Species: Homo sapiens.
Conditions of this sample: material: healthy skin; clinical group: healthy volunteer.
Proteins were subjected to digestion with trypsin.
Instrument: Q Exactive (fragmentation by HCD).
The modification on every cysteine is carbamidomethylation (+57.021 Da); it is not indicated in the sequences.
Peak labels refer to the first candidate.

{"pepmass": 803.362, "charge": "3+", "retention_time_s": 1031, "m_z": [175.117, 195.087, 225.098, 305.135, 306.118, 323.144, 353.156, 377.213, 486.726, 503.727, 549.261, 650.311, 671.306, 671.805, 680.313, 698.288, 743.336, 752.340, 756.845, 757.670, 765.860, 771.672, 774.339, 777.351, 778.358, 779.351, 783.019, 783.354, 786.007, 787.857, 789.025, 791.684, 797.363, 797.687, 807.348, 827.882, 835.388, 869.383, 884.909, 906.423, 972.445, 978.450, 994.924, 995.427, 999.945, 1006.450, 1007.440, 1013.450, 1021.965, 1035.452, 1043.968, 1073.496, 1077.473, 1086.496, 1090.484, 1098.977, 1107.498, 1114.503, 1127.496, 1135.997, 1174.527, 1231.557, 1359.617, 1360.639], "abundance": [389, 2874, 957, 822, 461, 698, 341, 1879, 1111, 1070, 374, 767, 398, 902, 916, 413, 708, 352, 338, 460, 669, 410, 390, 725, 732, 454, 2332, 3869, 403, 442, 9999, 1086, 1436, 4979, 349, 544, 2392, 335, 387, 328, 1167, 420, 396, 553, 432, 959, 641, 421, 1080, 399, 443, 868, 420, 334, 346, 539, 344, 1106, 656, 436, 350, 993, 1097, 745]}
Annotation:
| m/z | ion |
|---|---|
| 175.117 | y1 +R |
| 377.213 | y3 +TT |
| 549.261 | y5 +GD |
| 650.311 | y6 +T |
| 778.358 | y7 +Q |
| 835.388 | y8 +G |
| 972.445 | y9 +H |
| 486.726 | y9++ |
| 1073.496 | y10 +T |
| 1174.527 | y11 +T |
| 1231.557 | y12 +G |
| 1359.617 | y13 +Q |
| 680.313 | y13++ |
| 999.945 | y20++ |
| 1107.498 | y22++ +QS |
| 1135.997 | y23++ +G |
| 757.670 | y23+++ |
| 195.087 | b2 +HG |
| 323.144 | b3 +Q |
| 698.288 | b8 |
| 671.306 | y13-H2O++ |
| 671.805 | y13-NH3++ |
| 1098.977 | y22-NH3++ |
| 1127.496 | y23-NH3++ |
| 305.135 | b3-H2O |
| 306.118 | b3-NH3 |
| 225.098 | b5-H2O++ |
| 807.348 | b17-NH3++ |
| 1007.440 | b21-H2O++ |
| 797.363 | p-H2O+++ |
| 797.687 | p-NH3+++ |
Ranking:
- HGQSGSSGHGR(cit)QGTTHGQTGDTTR [fairly confident]
Mods: citrullination on R11
Elemental formula: C92H146N38O39
Monoisotopic mass: 2407.0609 Da
Backbone bonds with an ion: 16 of 23
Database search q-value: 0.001